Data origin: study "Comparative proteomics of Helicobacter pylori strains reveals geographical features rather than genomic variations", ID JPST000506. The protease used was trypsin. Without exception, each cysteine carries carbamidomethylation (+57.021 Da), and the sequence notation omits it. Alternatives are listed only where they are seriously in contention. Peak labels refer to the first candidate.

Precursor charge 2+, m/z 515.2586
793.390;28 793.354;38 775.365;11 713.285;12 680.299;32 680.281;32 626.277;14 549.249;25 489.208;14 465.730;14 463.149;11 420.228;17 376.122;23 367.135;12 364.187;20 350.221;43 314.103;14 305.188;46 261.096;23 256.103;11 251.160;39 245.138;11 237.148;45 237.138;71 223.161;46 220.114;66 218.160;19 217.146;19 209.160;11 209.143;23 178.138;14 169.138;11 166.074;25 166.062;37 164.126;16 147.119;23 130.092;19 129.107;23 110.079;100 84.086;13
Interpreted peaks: y3 +SAK 305.188, y5 +ED 549.249, y6 +M 680.299, y7 +L 793.390, y8 2+ +H 465.730, b2 +VH 237.138, b3 +L 350.221, y7-H2O 775.365, a2 209.143, internal MED 376.122, internal LMED 489.208
ID: VHLMEDSAK
Reliability: very strong, 99%
Other contenders: nothing close
Molecular formula: C43H72N12O15S
Calculated mass: 1028.4961 Da
Mass error: +6.4 ppm
Share of listed intensity explained: 31%
Precursor neutral mass: 1028.503 Da
Stretches of unproven order: E5-D6, S7-K9